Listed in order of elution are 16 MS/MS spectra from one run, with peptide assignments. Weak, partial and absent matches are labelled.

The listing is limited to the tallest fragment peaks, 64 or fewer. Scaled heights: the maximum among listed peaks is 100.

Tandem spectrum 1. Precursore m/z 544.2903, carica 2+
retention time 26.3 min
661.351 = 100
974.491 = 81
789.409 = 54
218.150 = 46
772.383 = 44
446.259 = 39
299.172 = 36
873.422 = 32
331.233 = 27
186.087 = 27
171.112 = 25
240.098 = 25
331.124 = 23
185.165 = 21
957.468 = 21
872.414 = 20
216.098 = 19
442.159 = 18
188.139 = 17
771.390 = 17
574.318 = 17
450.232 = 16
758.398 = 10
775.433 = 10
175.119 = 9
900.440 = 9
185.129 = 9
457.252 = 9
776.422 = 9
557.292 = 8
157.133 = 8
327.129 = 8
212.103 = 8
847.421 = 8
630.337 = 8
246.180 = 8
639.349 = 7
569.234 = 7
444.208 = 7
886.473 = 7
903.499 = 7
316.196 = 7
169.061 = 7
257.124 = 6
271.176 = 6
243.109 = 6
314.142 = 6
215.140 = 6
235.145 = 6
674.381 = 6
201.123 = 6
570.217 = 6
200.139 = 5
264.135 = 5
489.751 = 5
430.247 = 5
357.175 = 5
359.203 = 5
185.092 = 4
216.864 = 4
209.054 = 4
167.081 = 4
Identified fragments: 157.133 LA-CO internal, 171.112 b2, 185.129 LA internal, 186.087 GQ internal, 200.139 y2-H2O, 201.123 y2-NH3, 216.098 QS internal, 218.150 y2, 257.124 QQ internal, 271.176 a3, 299.172 b3, 331.124 SQD internal, 331.233 y3, 357.175 QDL internal, 444.208 SQDL internal, 446.259 y4, 450.232 y8-H2O²⁺, 557.292 y5-NH3, 574.318 y5, 661.351 y6, 772.383 y7-NH3, 789.409 y7, 900.440 y8-NH3, 957.468 y9-NH3, 974.491 y9
Rank 1: LGQQSQDLAK, 99%
PTMs: none | Monoisotopic mass: 1086.5669 Da | Mass error: -0.8 ppm | Explained intensity: 65%

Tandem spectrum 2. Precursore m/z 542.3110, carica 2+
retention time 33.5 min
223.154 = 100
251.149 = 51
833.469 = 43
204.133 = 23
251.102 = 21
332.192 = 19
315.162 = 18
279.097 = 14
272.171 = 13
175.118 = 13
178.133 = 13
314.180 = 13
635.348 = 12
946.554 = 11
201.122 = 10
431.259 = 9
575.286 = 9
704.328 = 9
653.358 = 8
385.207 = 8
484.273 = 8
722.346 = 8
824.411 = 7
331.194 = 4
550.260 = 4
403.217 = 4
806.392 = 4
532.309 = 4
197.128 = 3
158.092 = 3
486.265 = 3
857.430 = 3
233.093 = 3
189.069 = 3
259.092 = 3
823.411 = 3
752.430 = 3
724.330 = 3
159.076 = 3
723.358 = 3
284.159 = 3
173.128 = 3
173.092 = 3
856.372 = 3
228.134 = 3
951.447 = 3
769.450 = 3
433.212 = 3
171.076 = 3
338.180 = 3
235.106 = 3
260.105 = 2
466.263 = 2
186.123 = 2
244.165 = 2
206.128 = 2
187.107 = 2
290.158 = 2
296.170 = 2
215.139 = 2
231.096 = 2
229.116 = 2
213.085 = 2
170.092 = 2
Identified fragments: 173.128 IS-CO internal, 186.123 y2-H2O, 187.107 y2-NH3, 197.128 TL-H2O internal, 201.122 IS internal, 204.133 y2, 215.139 TL internal, 223.154 a2, 228.134 VQ internal, 251.149 b2, 314.180 y3-H2O, 315.162 y3-NH3, 332.192 y3, 338.180 b3, 403.217 STLT internal, 431.259 y4, 532.309 y5, 635.348 b6-H2O, 653.358 b6, 752.430 b7, 833.469 y8, 946.554 y9
Rank 1: HISTLTVQGK, 95%
PTMs: none | Monoisotopic mass: 1082.6084 Da | Mass error: -0.9 ppm | Explained intensity: 62%

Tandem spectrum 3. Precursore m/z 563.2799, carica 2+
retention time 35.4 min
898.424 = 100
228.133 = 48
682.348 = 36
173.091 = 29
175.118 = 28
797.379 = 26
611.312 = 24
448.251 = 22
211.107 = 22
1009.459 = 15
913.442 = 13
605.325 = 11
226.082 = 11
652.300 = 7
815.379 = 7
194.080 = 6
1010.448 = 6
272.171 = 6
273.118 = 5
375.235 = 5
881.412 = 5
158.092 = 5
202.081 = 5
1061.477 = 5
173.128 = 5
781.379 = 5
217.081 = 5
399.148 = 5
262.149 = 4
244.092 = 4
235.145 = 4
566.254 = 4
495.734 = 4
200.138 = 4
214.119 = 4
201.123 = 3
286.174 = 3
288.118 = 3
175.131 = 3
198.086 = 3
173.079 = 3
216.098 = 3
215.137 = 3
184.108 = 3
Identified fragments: 158.092 y1-NH3, 175.118 y1, 200.138 a2, 211.107 b2-NH3, 217.081 TD internal, 228.133 b2, 262.149 y2, 288.118 TDA internal, 448.251 y4, 611.312 y5, 682.348 y6, 797.379 y7, 898.424 y8, 1009.459 y9-NH3
Rank 1: VQTDAYSVSR, 99%
PTMs: none | Monoisotopic mass: 1124.5462 Da | Mass error: -0.8 ppm | Explained intensity: 65%

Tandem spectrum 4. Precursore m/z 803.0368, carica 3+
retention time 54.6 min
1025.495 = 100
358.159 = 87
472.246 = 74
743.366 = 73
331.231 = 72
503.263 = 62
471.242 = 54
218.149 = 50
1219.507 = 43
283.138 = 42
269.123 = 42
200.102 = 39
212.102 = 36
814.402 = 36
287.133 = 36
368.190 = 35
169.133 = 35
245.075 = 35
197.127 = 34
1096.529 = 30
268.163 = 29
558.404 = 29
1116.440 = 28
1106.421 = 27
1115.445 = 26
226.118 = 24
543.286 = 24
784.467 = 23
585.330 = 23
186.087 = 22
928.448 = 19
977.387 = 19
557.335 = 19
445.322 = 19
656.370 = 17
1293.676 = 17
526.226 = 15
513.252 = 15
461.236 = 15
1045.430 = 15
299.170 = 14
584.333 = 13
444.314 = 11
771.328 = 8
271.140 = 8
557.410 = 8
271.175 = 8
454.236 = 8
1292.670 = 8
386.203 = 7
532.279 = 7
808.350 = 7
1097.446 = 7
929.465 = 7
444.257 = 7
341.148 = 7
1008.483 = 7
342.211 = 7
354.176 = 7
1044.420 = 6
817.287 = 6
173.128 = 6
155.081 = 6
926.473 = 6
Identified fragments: 200.102 b3, 218.149 y2, 226.118 GAP internal, 268.163 APV internal, 271.175 a4, 283.138 APN internal, 299.170 b4, 354.176 APNA internal, 461.236 y5, 513.252 y11²⁺, 526.226 PNAAGD internal, 743.366 y8, 814.402 y9, 928.448 y10, 1008.483 y11-NH3, 1025.495 y11, 1044.420 b11, 1096.529 y12, 1097.446 b12-H2O, 1115.445 b12, 1116.440 b12 isotope, 1292.670 y14
Rank 1: GAAVADDEEEGAPVAPNAPNAAGDAK, 90%
PTMs: none | Monoisotopic mass: 2406.0935 Da | Mass error: -2.1 ppm | Explained intensity: 37%

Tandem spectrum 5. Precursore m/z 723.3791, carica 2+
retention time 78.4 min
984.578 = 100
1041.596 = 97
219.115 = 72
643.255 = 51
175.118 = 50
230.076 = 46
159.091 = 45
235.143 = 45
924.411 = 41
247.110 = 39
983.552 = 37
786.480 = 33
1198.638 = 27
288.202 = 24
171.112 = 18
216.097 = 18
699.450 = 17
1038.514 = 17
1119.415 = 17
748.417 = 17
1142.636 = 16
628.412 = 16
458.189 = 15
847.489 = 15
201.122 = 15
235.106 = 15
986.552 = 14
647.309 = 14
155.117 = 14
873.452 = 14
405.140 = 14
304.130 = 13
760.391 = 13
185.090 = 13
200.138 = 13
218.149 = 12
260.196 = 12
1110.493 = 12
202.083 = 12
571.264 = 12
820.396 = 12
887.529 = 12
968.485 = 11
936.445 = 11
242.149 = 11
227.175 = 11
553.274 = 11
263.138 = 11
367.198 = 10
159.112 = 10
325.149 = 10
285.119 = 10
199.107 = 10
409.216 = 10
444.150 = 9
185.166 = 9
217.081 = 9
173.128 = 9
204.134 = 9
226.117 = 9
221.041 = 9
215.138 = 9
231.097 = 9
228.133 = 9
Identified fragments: 175.118 y1, 288.202 y2, 405.140 b4, 444.150 b5-H2O, 628.412 y5, 699.450 y6, 786.480 y7, 887.529 y8, 984.578 y9, 1041.596 y10, 1142.636 y11
Rank 1: GDMTGPTSAQIVLR, 90%
PTMs: none | Monoisotopic mass: 1444.7344 Da | Mass error: +6.4 ppm | Explained intensity: 29%

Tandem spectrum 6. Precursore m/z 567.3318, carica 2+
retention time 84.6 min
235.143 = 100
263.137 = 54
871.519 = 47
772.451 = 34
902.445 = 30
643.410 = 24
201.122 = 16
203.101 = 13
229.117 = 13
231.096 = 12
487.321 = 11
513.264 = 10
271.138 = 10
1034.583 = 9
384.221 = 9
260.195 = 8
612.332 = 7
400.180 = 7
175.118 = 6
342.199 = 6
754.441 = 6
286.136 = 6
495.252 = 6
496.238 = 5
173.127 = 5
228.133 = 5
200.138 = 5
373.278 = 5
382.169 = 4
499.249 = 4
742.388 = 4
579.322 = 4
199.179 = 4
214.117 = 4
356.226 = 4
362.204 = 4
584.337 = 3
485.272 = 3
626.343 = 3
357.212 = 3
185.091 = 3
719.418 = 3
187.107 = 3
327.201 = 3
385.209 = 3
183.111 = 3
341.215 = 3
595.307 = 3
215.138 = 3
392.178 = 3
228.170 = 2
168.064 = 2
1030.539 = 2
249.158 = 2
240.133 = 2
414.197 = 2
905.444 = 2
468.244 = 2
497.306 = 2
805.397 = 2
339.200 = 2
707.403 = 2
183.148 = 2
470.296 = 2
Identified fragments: 200.138 NI-CO internal, 201.122 VE-CO internal, 214.117 VN internal, 228.133 NI internal, 229.117 VE internal, 235.143 a2, 260.195 y2, 263.137 b2, 271.138 GVN internal, 286.136 VEG internal, 327.201 VNI internal, 341.215 NII internal, 362.204 b3, 373.278 y3, 384.221 GVNI internal, 385.209 VEGV internal, 392.178 YVE internal, 400.180 EGVN internal, 470.296 y4-NH3, 487.321 y4, 643.410 y6, 754.441 y7-H2O, 772.451 y7, 871.519 y8, 1034.583 y9
Rank 1: VYVEGVNIIK, 99%
PTMs: none | Monoisotopic mass: 1132.6492 Da | Mass error: -0.1 ppm | Explained intensity: 68%

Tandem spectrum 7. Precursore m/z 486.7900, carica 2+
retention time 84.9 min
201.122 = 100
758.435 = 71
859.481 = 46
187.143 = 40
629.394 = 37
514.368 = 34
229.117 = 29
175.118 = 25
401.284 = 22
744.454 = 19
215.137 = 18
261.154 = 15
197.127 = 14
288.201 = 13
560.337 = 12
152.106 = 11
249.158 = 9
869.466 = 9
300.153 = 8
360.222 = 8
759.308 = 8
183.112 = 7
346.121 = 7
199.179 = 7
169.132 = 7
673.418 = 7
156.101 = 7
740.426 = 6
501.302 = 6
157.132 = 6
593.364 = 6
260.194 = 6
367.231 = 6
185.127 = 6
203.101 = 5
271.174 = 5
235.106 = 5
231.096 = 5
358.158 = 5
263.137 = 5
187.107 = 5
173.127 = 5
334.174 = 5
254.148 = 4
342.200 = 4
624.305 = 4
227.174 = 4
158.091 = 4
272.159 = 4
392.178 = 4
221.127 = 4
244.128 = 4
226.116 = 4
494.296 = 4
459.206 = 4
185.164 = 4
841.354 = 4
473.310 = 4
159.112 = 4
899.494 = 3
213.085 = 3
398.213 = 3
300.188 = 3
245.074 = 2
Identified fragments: 158.091 y1-NH3, 175.118 y1, 187.143 a2, 197.127 b2-H2O, 199.179 IL-CO internal, 201.122 DI-CO internal, 203.101 TE-CO internal, 213.085 TE-H2O internal, 215.137 b2, 227.174 IL internal, 229.117 DI internal, 231.096 TE internal, 245.074 ED internal, 271.174 y2-NH3, 288.201 y2, 342.200 DIL internal, 346.121 TED internal, 358.158 EDI internal, 401.284 y3, 459.206 b4, 514.368 y4, 629.394 y5, 740.426 y6-H2O, 758.435 y6, 859.481 y7
Rank 1: LTEDILLR, 99%
PTMs: none | Monoisotopic mass: 971.5651 Da | Mass error: +0.3 ppm | Explained intensity: 68%

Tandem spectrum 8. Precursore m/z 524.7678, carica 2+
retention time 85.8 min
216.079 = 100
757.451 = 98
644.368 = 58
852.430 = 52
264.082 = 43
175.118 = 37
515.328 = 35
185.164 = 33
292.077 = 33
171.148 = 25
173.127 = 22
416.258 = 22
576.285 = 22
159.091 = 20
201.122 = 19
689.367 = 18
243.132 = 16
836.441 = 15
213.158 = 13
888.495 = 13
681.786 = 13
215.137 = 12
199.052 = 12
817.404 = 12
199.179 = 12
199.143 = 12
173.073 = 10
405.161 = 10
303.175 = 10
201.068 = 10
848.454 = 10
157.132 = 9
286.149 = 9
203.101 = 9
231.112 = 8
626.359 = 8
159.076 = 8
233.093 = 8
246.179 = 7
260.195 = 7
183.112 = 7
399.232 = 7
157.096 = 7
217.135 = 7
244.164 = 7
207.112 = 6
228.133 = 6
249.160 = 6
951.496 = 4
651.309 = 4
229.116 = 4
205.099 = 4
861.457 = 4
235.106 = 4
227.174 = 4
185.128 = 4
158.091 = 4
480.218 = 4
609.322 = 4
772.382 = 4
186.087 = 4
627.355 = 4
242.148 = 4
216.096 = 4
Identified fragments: 158.091 y1-NH3, 175.118 y1, 228.133 GLG internal, 264.082 a2, 292.077 b2, 405.161 b3, 515.328 y5, 626.359 y6-H2O, 644.368 y6, 757.451 y7
Rank 1: MC[Carbamidomethyl]LELGLGR, 75%

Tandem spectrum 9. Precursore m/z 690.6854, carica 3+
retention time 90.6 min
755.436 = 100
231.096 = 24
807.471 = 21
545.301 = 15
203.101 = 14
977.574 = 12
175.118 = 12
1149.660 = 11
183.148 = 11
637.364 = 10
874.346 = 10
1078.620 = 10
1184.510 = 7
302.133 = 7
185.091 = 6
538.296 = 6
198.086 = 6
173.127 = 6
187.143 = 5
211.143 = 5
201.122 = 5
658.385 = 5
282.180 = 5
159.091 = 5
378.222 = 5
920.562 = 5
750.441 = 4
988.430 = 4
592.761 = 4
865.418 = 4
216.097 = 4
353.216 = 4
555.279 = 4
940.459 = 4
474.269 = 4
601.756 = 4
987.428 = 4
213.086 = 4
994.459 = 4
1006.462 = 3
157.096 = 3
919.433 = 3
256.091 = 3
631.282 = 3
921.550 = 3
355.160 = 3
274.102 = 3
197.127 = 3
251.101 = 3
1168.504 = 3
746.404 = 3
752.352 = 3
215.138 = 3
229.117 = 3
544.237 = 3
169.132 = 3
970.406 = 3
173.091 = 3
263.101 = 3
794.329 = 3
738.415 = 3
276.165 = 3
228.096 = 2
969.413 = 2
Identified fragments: 157.096 a2, 175.118 y1, 183.148 IP-CO internal, 185.091 b2, 187.143 TI-CO internal, 197.127 TI-H2O internal, 198.086 SQ-H2O internal, 201.122 DL-CO internal, 211.143 IP internal, 215.138 TI internal, 216.097 SQ internal, 229.117 DL internal, 282.180 PIA internal, 353.216 PIAA internal, 355.160 b4-H2O, 378.222 y7²⁺, 474.269 y4, 544.237 b6, 545.301 y5, 658.385 y6, 738.415 y7-NH3, 755.436 y7, 874.346 b9, 969.413 b10-H2O, 970.406 b10-NH3, 987.428 b10, 988.430 b10 isotope, 1184.510 b12-H2O
Rank 1: SPSTGNSQDLNTIPIAAVER, 90%
PTMs: none | Monoisotopic mass: 2069.0389 Da | Mass error: -2.2 ppm | Explained intensity: 54%

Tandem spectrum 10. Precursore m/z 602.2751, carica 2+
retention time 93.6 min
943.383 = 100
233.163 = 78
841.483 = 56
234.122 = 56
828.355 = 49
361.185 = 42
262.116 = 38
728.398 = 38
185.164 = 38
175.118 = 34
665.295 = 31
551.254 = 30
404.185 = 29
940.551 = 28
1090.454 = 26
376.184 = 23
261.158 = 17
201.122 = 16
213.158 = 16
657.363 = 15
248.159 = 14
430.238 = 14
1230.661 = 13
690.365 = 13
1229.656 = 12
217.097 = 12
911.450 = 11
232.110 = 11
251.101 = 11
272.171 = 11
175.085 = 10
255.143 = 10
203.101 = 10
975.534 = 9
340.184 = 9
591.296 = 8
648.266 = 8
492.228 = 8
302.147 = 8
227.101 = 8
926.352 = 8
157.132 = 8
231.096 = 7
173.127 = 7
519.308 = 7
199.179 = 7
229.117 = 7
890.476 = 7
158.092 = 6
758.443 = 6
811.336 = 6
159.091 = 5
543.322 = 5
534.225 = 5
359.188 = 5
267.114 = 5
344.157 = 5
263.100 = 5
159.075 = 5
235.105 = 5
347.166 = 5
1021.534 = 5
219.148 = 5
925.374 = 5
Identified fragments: 158.092 y1-NH3, 175.118 y1, 233.163 a2, 234.122 NF-CO internal, 235.105 FD-CO internal, 261.158 b2, 262.116 NF internal, 263.100 FD internal, 347.166 y3, 376.184 b3, 404.185 y4, 534.225 y5-NH3, 551.254 y5, 648.266 y6-NH3, 665.295 y6, 811.336 y7-NH3, 828.355 y7, 925.374 y8-H2O, 926.352 y8-NH3, 943.383 y8, 1090.454 y9
Rank 1: LFDYNFGGDR, 99%
PTMs: none | Monoisotopic mass: 1202.5356 Da | Mass error: +0.0 ppm | Explained intensity: 51%

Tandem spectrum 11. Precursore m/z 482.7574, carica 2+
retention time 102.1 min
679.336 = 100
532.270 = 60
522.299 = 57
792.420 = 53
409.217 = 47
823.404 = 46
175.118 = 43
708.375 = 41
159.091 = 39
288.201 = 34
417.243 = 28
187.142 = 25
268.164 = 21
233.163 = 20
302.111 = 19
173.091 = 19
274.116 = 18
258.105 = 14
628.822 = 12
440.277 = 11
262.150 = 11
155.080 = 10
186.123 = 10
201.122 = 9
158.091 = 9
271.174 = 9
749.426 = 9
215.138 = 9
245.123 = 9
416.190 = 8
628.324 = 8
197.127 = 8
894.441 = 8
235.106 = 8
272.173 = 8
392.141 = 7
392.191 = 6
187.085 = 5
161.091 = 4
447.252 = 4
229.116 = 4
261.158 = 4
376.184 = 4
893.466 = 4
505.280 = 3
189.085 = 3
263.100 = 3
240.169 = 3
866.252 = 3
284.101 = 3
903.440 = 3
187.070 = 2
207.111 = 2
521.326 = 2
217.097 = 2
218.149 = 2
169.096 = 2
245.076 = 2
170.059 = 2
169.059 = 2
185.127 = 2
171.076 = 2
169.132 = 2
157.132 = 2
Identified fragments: 155.080 b2-H2O, 158.091 y1-NH3, 173.091 b2, 175.118 y1, 187.142 TL-CO internal, 197.127 TL-H2O internal, 215.138 TL internal, 233.163 LF-CO internal, 235.106 FD-CO internal, 245.076 DE internal, 261.158 LF internal, 263.100 FD internal, 268.164 b3-H2O, 271.174 y2-NH3, 288.201 y2, 376.184 LFD internal, 392.141 FDE internal, 417.243 y3, 532.270 y4, 679.336 y5, 792.420 y6, 893.466 y7
Rank 1: ATLFDELR, 99%
PTMs: none | Monoisotopic mass: 963.5025 Da | Mass error: -2.4 ppm | Explained intensity: 52%

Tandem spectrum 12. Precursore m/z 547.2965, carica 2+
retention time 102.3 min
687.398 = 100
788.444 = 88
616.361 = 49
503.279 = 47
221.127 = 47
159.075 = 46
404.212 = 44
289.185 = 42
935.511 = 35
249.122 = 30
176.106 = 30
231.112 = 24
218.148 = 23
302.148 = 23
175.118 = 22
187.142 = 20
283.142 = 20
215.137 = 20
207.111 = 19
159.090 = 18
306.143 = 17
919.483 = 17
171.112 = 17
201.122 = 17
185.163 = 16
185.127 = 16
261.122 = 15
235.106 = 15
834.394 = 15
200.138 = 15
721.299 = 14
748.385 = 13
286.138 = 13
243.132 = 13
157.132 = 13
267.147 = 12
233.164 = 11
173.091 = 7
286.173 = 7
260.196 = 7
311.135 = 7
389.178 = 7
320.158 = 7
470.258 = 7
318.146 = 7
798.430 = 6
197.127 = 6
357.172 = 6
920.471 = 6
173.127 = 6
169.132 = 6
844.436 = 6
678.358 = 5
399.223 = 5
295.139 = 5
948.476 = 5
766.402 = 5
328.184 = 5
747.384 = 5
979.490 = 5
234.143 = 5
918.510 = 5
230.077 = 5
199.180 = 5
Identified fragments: 157.132 AL-CO internal, 159.075 b2, 173.091 TA internal, 185.127 AL internal, 200.138 y2-H2O, 201.122 y2-NH3, 218.148 y2, 221.127 FT-CO internal, 231.112 FT-H2O internal, 249.122 FT internal, 286.138 VDA internal, 286.173 TAL internal, 289.185 y3, 302.148 AFT-H2O internal, 306.143 b3, 320.158 AFT internal, 328.184 LVD internal, 357.172 VDAA internal, 389.178 b4-H2O, 399.223 ALVD internal, 404.212 y4, 503.279 y5, 616.361 y6, 687.398 y7, 788.444 y8, 935.511 y9
Rank 1: SAFTALVDAAK, 99%
PTMs: none | Monoisotopic mass: 1092.5815 Da | Mass error: -2.8 ppm | Explained intensity: 63%

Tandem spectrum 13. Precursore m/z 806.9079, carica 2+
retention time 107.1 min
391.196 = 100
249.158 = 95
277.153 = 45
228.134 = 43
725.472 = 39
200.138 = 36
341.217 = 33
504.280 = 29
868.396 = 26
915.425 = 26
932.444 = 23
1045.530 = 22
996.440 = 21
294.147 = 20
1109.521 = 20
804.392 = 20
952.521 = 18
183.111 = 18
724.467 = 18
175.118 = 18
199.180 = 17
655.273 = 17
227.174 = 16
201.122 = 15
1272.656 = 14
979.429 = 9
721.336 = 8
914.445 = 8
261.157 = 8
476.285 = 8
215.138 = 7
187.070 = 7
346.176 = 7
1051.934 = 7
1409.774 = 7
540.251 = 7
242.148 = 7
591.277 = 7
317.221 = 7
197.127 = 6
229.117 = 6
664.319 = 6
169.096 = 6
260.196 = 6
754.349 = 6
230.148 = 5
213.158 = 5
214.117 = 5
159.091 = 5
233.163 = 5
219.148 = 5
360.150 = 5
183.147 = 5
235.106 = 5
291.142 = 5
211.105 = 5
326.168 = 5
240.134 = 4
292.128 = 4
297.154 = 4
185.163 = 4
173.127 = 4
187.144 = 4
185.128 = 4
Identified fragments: 199.180 LL-CO internal, 200.138 IN-CO internal, 214.117 NV internal, 227.174 LL internal, 228.134 IN internal, 230.148 y2-CH4SO, 242.148 LQ internal, 249.158 a2, 277.153 b2, 294.147 y2, 341.217 INL internal, 391.196 b3, 476.285 a4, 504.280 b4, 540.251 y4, 591.277 y5-CH4SO, 655.273 y5, 754.349 y6, 804.392 y7-CH4SO, 868.396 y7, 932.444 y8-CH4SO, 979.429 y8-NH3, 996.440 y8, 1045.530 y9-CH4SO, 1109.521 y9, 1272.656 y11-CH4SO
Rank 1: YINLLQNVDM[Oxidation]VM[Oxidation]K, 99%
PTMs: oxidation on M10 and oxidation on M12 | Monoisotopic mass: 1611.8001 Da | Mass error: +0.7 ppm | Explained intensity: 66%

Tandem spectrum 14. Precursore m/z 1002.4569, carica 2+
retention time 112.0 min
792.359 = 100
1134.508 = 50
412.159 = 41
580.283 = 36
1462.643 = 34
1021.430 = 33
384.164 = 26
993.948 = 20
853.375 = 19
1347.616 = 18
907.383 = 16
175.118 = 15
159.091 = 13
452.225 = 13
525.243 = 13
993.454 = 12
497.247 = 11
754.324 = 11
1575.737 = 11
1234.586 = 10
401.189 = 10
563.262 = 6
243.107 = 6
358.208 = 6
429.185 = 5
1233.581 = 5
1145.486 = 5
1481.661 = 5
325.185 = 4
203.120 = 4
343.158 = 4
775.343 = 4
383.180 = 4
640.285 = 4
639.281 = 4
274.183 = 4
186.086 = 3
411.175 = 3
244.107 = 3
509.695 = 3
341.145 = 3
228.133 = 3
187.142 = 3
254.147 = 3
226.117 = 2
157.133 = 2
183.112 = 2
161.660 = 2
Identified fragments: 159.091 imm W, 175.118 y1, 186.086 b2, 228.133 LN internal, 243.107 b3, 244.107 GW internal, 341.145 PDQ internal, 343.158 IDN internal, 401.189 a4, 411.175 b4-H2O, 412.159 b4-NH3, 429.185 b4, 452.225 y4, 525.243 b5-NH3, 563.262 y5-NH3, 580.283 y5, 639.281 b6-H2O, 775.343 y7-NH3, 792.359 y7, 853.375 b8-NH3, 907.383 y8, 993.454 p-H2O²⁺, 993.948 p-NH3²⁺, 1021.430 y9, 1134.508 y10, 1233.581 y11, 1347.616 y12, 1462.643 y13, 1575.737 y14
Rank 1: QGGWIDNVLNDPDQGGYR, 90%
PTMs: none | Monoisotopic mass: 2002.9133 Da | Mass error: -7.0 ppm | Explained intensity: 82%

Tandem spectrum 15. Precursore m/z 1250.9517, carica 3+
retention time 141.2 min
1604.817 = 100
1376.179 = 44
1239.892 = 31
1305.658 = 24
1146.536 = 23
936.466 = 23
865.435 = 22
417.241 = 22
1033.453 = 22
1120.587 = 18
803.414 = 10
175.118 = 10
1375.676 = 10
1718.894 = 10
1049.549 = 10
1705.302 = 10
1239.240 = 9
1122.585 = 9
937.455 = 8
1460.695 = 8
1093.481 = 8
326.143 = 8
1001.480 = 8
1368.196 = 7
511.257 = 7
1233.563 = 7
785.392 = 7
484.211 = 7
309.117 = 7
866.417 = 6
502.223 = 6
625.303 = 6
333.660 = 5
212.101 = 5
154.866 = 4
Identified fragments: 175.118 y1, 326.143 b5-H2O, 417.241 y3, 484.211 b7-H2O, 502.223 b7, 511.257 PIYH internal, 625.303 PIYHN internal, 865.435 y7, 936.466 y8, 1001.480 b12, 1049.549 y9, 1120.587 y10, 1305.658 y12, 1375.676 y24²⁺, 1604.817 y15
Rank 1: GAGSAGTTDIAVPIYHNNMYLPTTGQALAGYLDIER, 90%
PTMs: none | Monoisotopic mass: 3749.8359 Da | Mass error: -0.7 ppm | Explained intensity: 54%

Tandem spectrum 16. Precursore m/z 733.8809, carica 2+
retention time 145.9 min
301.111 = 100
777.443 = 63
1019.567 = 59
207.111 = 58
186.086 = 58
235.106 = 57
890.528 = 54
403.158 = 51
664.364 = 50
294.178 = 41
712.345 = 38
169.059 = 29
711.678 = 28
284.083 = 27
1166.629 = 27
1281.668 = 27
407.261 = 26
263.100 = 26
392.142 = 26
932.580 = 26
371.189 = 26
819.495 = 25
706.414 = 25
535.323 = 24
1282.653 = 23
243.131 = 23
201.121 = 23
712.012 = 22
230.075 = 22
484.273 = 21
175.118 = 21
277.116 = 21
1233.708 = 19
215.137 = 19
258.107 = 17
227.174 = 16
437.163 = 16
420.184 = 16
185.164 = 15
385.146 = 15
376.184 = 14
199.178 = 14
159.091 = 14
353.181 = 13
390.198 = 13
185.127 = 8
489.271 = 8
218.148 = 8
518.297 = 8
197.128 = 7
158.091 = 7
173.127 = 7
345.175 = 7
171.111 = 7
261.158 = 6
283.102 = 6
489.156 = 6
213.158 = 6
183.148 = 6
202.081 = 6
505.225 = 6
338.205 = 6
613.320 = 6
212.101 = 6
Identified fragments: 158.091 a2, 169.059 b2-NH3, 186.086 b2, 199.178 LL-CO internal, 202.081 ND-CO internal, 215.137 EL-CO internal, 227.174 LL internal, 230.075 ND internal, 235.106 DF-CO internal, 243.131 EL internal, 258.107 EQ internal, 261.158 LF internal, 263.100 DF internal, 277.116 FE internal, 283.102 b3-H2O, 284.083 b3-NH3, 294.178 y2, 301.111 b3, 353.181 LEQ-H2O internal, 371.189 LEQ internal, 390.198 FEL internal, 392.142 DFE internal, 407.261 y3, 484.273 LLEQ internal, 505.225 DFEL internal, 518.297 y4-NH3, 535.323 y4, 664.364 y5, 777.443 y6, 890.528 y7, 1019.567 y8, 1166.629 y9, 1281.668 y10
Rank 1: ANDFELLEQLFK, 99%
PTMs: none | Monoisotopic mass: 1465.7453 Da | Mass error: +1.3 ppm | Explained intensity: 64%

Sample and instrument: The protein sample was treated with trypsin for digestion. The peptides were measured on Q Exactive.